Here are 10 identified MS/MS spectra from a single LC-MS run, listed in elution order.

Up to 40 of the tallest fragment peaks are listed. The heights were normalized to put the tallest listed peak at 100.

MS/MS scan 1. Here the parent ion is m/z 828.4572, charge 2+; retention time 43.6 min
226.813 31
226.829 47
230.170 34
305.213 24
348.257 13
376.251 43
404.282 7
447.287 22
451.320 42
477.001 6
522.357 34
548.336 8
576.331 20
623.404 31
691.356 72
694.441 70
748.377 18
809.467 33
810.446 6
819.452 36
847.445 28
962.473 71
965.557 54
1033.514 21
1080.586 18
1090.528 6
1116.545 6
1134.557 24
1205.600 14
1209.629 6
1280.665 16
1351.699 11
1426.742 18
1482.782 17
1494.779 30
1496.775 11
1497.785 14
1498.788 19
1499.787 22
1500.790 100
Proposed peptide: (tmtpro)-AAEDGVDATAK(tmtpro) 99%
Source protein: Serine protease/subtilase (Bd1283, Q6MNH2) | Protein positions: 426-436 | Precursor neutral mass: 1654.900 Da | Order not shown by the fragments: none
Fragment ions:
691.356  b4
962.473  b7
694.441  y4
965.557  y7
376.251  b1
451.320  y1
819.452  p-18^2
522.357  y2
809.467  y5
623.404  y3
847.445  b6
305.213  cleaved tag
1134.557  b9
447.287  b2
1033.514  b8
576.331  b3
1080.586  y8
748.377  b5
1280.665  y10
1205.600  b10
348.257  a1
548.336  a3
1116.545  b9-18
1209.629  y9

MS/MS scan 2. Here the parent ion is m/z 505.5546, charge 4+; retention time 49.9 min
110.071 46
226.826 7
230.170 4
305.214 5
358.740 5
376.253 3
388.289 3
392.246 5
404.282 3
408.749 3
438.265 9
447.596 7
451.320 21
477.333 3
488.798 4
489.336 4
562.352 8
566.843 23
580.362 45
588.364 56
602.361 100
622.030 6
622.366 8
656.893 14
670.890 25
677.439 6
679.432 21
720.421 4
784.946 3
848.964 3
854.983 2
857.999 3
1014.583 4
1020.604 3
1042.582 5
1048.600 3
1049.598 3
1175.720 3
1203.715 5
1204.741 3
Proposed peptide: (tmtpro)-ALARPYVGAHVEK(tmtpro) 99%
Source protein: Putative formyltransferase (Bd1681, Q6MMF2) | Protein positions: 223-235 | Precursor neutral mass: 2018.189 Da | Order not shown by the fragments: A3-R4, P5-Y6, V7-G8
Fragment ions:
602.361  b9^2
110.071  immonium H
580.362  y2
670.890  b10^2
566.843  b8^2
679.432  y3
451.320  y1
562.352  y2-18
447.596  b10^3
1203.715  b9
358.740  b4^2
305.214  cleaved tag
489.336  b2
720.421  b11^2
488.798  b6^2
408.749  y4^2
376.253  b1
784.946  b12^2
1175.720  a9

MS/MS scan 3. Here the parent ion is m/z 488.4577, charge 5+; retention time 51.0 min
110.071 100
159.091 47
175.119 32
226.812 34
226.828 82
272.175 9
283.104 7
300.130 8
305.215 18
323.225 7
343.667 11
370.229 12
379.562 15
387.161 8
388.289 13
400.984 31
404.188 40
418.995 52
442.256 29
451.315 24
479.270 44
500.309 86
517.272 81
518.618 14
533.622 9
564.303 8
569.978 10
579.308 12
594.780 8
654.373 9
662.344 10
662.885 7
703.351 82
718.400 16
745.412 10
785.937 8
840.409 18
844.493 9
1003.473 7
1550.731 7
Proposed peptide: (tmtpro)-FK(tmtpro)DHNGQYHWINDR 99%
Source protein: histidine kinase (Bd1657, Q6MMH4) | Protein positions: 94-107 | Precursor neutral mass: 2437.252 Da | Order not shown by the fragments: F1-D3, N12-D13
Fragment ions:
110.071  immonium H
500.309  b3^2
703.351  y5
517.272  y4
159.091  immonium W
479.270  b7^3
404.188  y3
175.119  y1
305.215  cleaved tag
840.409  y6
718.400  b7^2
379.562  b4^3
579.308  b9^3
343.667  y5-17^2
533.622  b8^3
654.373  b6^2
300.130  internal NGQ
387.161  y3-17
594.780  y9^2
1003.473  y7

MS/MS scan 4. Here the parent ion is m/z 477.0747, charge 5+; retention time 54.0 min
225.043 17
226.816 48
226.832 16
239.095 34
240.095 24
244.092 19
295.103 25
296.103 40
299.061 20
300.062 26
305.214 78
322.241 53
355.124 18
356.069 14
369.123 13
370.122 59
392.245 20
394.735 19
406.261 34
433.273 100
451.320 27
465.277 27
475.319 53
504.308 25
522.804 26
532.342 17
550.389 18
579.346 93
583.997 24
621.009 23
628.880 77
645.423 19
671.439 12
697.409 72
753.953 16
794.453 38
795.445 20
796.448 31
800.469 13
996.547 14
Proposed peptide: (tmtpro)-QAQDQLHVLWNHRK(tmtpro) 99%
Source protein: FecR protein domain-containing protein (Bd3031, Q6MIW4) | Protein positions: 827-840 | Precursor neutral mass: 2380.337 Da | Order not shown by the fragments: D4-Q5, W10-R13
Fragment ions:
433.273  b1
579.346  y6^2
305.214  cleaved tag
628.880  y7^2
697.409  y8^2
794.453  p^3
465.277  y8^3
451.320  y1
522.804  y5^2
504.308  b2
583.997  y11^3
753.953  y9^2

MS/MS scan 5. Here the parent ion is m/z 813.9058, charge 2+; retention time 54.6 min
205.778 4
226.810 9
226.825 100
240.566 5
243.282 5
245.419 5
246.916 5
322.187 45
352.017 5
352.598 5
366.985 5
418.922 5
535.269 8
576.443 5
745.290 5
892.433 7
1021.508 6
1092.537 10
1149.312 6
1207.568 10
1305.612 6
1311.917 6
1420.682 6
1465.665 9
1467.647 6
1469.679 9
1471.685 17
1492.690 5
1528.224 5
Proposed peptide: (tmtpro)-DDAGTGAGAGLDFR 90%
Source protein: Cell wall surface anchor family protein (Bd2439, Q6MKF5) | Protein positions: 733-746 | Precursor neutral mass: 1625.797 Da | Order not shown by the fragments: G4-A7, G8-D12, F13-R14
Fragment ions:
322.187  y2
1207.568  y13
1092.537  y12
535.269  b2
892.433  b7
1305.612  b12
1021.508  y11

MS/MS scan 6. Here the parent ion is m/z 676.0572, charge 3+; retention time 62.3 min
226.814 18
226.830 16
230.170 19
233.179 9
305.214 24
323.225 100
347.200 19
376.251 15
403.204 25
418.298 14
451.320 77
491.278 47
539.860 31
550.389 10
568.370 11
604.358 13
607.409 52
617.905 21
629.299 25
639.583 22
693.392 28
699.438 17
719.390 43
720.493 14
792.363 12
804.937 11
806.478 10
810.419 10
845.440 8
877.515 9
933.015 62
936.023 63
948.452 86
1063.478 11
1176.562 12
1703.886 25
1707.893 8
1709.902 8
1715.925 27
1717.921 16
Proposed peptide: (tmtpro)-LK(tmtpro)LDGVYPEGGNR 99%
Source protein: Probable membrane transporter protein (Bd2161, Q6ML59) | Protein positions: 133-145 | Precursor neutral mass: 2025.150 Da | Order not shown by the fragments: P8-E9, G10-R13
Fragment ions:
948.452  y9
539.860  b4^2
629.299  y6
403.204  y4
305.214  cleaved tag
617.905  b6^2
699.438  b7^2
418.298  b1
792.363  y7
1176.562  y11
804.937  y12^2
1063.478  y10
568.370  b5^2

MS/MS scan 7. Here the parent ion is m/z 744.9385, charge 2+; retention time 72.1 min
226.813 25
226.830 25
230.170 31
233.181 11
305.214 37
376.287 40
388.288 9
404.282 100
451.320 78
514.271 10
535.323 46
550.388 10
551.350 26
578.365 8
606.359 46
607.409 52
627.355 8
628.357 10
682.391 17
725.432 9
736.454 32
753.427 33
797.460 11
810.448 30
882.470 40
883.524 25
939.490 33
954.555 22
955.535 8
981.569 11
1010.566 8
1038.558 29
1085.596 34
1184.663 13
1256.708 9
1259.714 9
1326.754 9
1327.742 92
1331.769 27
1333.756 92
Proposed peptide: (tmtpro)-VMAFEGVK(tmtpro) 99%
Source protein: diphosphomevalonate decarboxylase (Bd1629, Q6MMJ9) | Protein positions: 315-322 | Precursor neutral mass: 1487.862 Da | Order not shown by the fragments: none
Fragment ions:
404.282  b1
451.320  y1
607.409  y3
535.323  b2
606.359  b3
376.287  a1
882.470  b5
305.214  cleaved tag
1085.596  y7
939.490  b6
753.427  b4
736.454  y4
1038.558  b7
883.524  y5
954.555  y6
550.388  y2
725.432  a4
1010.566  a7
578.365  a3

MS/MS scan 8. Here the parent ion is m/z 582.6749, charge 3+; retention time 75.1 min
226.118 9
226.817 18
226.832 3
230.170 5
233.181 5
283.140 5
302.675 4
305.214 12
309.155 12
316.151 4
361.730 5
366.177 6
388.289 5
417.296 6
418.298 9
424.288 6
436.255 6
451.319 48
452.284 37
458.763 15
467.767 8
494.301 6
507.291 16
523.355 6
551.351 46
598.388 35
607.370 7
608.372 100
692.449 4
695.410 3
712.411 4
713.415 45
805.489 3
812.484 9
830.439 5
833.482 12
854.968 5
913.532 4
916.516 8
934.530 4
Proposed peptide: (tmtpro)-FVGPQTVDFK(tmtpro) 99%
Source protein: Uncharacterized protein (Bd2072, Q6MLE0) | Protein positions: 53-62 | Precursor neutral mass: 1745.003 Da | Order not shown by the fragments: P4-Q5
Fragment ions:
608.372  b3
451.319  y1
551.351  b2
713.415  y3
452.284  b1
598.388  y2
833.482  b5
305.214  cleaved tag
812.484  y4
226.118  internal PQ
916.516  b6-18
424.288  a1
523.355  a2
283.140  internal GPQ
934.530  b6
913.532  y5
316.151  internal TVD
805.489  a5
695.410  y3-18

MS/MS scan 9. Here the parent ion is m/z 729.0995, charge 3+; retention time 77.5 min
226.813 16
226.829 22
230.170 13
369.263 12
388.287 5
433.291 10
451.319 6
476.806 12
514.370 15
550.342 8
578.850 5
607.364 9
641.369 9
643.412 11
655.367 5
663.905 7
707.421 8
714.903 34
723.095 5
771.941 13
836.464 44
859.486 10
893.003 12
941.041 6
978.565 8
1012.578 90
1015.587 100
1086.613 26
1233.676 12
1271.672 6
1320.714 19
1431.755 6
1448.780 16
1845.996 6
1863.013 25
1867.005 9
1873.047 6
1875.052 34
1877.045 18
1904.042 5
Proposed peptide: (tmtpro)-K(tmtpro)QSFGGLSEEILLR 99%
Source protein: 2-oxoisovalerate dehydrogenase subunit alpha (Bd0972, Q6MP90) | Protein positions: 44-57 | Precursor neutral mass: 2184.277 Da | Order not shown by the fragments: L12-R14
Fragment ions:
836.464  b10^2
1086.613  y10
1320.714  y12
1448.780  y13
514.370  y4
771.941  b9^2
476.806  b3^2
893.003  b11^2
1233.676  y11
369.263  b1^2
643.412  y5
433.291  b2^2
859.486  y7
607.364  b6^2
707.421  b8^2
550.342  b4^2
663.905  b7^2
1431.755  y13-17
941.041  b12-17^2
723.095  p-18^3
578.850  b5^2

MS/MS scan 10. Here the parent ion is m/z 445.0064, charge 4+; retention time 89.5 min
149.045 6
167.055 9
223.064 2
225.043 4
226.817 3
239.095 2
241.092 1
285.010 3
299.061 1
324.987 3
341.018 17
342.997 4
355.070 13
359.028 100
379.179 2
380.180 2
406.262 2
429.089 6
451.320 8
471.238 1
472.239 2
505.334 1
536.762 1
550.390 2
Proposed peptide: (tmtpro)-TVFESMDLVK(tmtpro) 90%
Source protein: Uncharacterized protein (Bd0794, Q6MPQ3) | Protein positions: 317-326 | Precursor neutral mass: 1775.996 Da | Order not shown by the fragments: F3-L8
Fragment ions:
451.320  y1
406.262  b1
550.390  y2
505.334  b2

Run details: Sample source (organism): Bdellovibrio bacteriovorus HD100. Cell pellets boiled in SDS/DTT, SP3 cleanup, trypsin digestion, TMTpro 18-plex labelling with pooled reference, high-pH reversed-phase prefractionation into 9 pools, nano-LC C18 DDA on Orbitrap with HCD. Recorded for this sample: strain: HD100 and K-12 MG1655; material: cell pellet; genotype: wild type; medium: Ca/HEPES buffer. The protein sample was treated with trypsin for digestion. Instrument for these spectra: Orbitrap Fusion Lumos.